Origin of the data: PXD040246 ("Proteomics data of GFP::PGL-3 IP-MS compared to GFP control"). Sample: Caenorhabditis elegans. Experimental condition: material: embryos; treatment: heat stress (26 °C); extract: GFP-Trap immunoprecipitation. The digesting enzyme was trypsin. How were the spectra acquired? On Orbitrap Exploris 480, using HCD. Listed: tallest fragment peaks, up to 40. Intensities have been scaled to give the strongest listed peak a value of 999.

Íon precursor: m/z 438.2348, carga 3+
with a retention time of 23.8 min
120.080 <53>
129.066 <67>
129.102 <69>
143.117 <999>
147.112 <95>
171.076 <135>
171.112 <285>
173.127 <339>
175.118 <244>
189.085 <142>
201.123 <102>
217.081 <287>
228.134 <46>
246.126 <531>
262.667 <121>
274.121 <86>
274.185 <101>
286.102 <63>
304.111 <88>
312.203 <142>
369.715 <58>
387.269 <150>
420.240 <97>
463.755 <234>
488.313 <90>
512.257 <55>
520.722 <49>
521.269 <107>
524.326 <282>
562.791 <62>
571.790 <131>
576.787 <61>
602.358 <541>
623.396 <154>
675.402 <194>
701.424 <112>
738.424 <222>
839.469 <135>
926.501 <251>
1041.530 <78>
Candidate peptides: {"AVTDSTDVHLVR": "99%"}
Modifications: none | Molecular formula: C55H93N17O20 | Bonds covered: 10 of 11 | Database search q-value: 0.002 | From protein: Proteasome component Ecm29 N-terminal domain-containing protein (ecps-1, Q18983) | Taxon: Caenorhabditis elegans | Measured neutral mass: 1311.683 Da | Peptide ends: one end was not made by the enzyme | Order taken from the database: A1-V2
Fragment ions:
120.080 <53> "none"
129.066 <67> "none"
129.102 <69> "none"
143.117 <999> "a(2)+"
147.112 <95> "none"
171.076 <135> "int ST-H2O"
171.112 <285> "b(2)+"
173.127 <339> "int VT-CO"
175.118 <244> "y(1)+"
189.085 <142> "int ST"
201.123 <102> "int VT"
217.081 <287> "int TD"
228.134 <46> "none"
246.126 <531> "none"
262.667 <121> "y(4)++"
274.121 <86> "none"
274.185 <101> "y(2)+"
286.102 <63> "int TDS-H2O"
304.111 <88> "int TDS"
312.203 <142> "y(5)++"
369.715 <58> "y(6)++"
387.269 <150> "y(3)+"
420.240 <97> "y(7)++"
463.755 <234> "y(8)++"
488.313 <90> "none"
512.257 <55> "y(9)-H2O++"
520.722 <49> "none"
521.269 <107> "y(9)++"
524.326 <282> "y(4)+"
562.791 <62> "y(10)-H2O++"
571.790 <131> "y(10)++"
576.787 <61> "none"
602.358 <541> "none"
623.396 <154> "y(5)+"
675.402 <194> "none"
701.424 <112> "none"
738.424 <222> "y(6)+"
839.469 <135> "y(7)+"
926.501 <251> "y(8)+"
1041.530 <78> "y(9)+"